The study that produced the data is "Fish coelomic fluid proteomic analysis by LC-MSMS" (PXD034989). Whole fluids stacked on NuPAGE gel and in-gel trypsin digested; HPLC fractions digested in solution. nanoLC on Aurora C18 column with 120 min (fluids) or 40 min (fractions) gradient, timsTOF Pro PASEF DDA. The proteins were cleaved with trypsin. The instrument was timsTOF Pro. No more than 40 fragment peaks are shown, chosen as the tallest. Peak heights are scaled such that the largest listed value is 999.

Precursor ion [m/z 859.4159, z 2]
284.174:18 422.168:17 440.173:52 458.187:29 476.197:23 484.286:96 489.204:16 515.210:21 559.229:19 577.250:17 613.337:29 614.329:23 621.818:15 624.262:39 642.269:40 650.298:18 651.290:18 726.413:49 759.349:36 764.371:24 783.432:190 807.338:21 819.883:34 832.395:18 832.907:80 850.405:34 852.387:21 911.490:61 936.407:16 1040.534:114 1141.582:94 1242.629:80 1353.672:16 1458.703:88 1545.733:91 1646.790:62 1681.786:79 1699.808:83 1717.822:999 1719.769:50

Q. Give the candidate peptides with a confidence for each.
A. ATSSETTEQGLESLHK, confident, 99%

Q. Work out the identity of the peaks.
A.
- y2, 284.174
- y4, 484.286
- y6, 726.413
- y7, 783.432
- y8, 911.490
- y9, 1040.534
- y10, 1141.582
- y11, 1242.629
- y11(2+), 621.818
- y13, 1458.703
- y14, 1545.733
- y15, 1646.790
- b5, 476.197
- b6, 577.250
- b8, 807.338
- y12-H2O, 1353.672
- y14-H2O(2+), 764.371
- b5-H2O, 458.187
- b6-H2O, 559.229
- prec-H2O(2+), 850.405
- prec, 1717.822

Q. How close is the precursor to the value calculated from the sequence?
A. Theory gives m/z 859.4156; the error is then +0.4 ppm.